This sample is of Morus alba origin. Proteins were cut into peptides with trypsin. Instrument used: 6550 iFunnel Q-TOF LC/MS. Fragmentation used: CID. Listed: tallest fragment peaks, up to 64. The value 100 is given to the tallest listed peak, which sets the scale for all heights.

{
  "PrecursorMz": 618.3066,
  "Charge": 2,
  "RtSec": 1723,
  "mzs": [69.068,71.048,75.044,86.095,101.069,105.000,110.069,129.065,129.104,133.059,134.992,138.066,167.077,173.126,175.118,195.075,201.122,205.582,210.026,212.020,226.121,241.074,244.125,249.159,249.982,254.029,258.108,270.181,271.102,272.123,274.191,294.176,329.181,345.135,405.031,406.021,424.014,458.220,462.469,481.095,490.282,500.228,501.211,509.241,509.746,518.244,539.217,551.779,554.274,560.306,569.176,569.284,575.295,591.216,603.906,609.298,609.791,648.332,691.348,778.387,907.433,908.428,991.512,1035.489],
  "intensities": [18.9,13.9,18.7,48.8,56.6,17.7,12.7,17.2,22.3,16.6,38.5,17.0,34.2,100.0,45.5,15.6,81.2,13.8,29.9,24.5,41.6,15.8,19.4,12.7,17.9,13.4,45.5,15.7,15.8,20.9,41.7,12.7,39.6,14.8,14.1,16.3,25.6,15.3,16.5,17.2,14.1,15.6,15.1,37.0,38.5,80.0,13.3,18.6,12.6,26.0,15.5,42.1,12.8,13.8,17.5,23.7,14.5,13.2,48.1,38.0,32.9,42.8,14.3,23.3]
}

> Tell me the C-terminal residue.
That is arginine (R).

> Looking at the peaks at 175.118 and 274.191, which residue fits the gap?
Difference 99.073, in line with valine (V) (residue mass 99.068).

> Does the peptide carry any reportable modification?
No reportable modification.

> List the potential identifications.
SIQESSNCIVR
Confidence in the match: very high

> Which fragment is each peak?
86.095 = L/I immonium; 173.126 = a2; 175.118 = y1; 201.122 = b2; 258.108 = internal QE; 274.191 = y2; 329.181 = b3; 458.220 = b4; 490.282 = y4; 509.241 = y9-H2O²⁺; 509.746 = y9-H2O²⁺ iso1; 518.244 = y9²⁺; 609.298 = parent-H2O²⁺; 609.791 = parent-NH3²⁺; 691.348 = y6; 778.387 = y7; 907.433 = y8; 1035.489 = y9